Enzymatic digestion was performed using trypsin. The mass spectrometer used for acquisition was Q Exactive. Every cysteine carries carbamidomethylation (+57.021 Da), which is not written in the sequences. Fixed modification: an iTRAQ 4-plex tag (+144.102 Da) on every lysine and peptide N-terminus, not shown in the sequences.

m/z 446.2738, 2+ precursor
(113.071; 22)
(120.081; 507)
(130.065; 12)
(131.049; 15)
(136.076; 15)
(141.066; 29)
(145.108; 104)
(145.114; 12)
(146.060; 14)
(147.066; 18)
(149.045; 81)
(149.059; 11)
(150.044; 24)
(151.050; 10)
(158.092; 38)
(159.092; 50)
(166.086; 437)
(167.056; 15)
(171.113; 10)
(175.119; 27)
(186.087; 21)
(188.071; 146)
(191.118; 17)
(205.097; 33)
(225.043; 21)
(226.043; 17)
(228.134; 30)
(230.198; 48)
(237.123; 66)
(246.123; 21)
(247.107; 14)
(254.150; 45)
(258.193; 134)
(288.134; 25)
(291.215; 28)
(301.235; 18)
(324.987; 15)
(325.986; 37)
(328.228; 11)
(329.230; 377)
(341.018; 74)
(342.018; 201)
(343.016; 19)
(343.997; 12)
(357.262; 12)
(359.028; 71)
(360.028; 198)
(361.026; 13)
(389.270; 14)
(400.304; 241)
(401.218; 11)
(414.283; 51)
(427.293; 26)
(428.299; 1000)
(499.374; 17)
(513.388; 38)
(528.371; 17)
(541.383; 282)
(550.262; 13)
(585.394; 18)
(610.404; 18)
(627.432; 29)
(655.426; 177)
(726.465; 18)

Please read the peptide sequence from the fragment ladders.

From precursor m/z 446.2738 and charge 2+, the neutral mass comes to 890.533 Da.

The b ladder begins at 1.007 (a proton) and is read from the N-terminus:
b1 258.193: +257.186 = L/I with the terminal +144.10
b2 329.230: +71.037 = A
b3 428.299: +99.069 = V
b4 541.383: +113.084 = L/I
b5 655.426: +114.043 = N
b6 726.465: +71.039 = A
Between the last b ion and the whole peptide (MH+ - H2O): 147.06 = F

The peptide in the match is IAVLNAF, at 890.535 Da by calculation. Telling L from I takes more than these masses.

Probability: 0.99
Annotated peaks: 120.08 [imm. F]; 145.11 [cleaved tag]; 158.09 [internal NA-CO]; 166.09 [y1]; 171.11 [internal AV]; 186.09 [internal NA]; 228.13 [internal LN]; 230.20 [a1]; 237.12 [y2]; 258.19 [b1]; 301.24 [a2]; 329.23 [b2]; 400.30 [a3]; 428.30 [b3]; 513.39 [a4]; 541.38 [b4]; 627.43 [a5]; 655.43 [b5]; 726.47 [b6]